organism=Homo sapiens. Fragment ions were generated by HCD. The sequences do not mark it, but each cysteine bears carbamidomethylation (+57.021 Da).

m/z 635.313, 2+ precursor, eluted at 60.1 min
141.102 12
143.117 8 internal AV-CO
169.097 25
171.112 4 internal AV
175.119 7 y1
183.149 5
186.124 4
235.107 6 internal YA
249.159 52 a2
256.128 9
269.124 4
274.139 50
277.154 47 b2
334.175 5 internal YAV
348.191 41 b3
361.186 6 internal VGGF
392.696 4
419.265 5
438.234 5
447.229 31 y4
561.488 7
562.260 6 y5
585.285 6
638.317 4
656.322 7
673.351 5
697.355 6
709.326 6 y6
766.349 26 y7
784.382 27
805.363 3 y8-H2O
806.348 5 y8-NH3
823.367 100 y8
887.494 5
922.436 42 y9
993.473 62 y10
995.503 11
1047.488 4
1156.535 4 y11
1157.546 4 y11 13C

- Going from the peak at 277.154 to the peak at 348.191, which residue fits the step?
  The spacing of 71.037 matches alanine (A), whose residue mass is 71.037.

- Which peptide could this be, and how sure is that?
  LYAVGGFDGTNR (99%)

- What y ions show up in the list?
  y1, y4, y5, y6, y7, y8, y9, y10 and y11.

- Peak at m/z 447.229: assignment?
  m/z 447.229 is assigned as y4, that is, the last 4 residues (GTNR), charge 1+.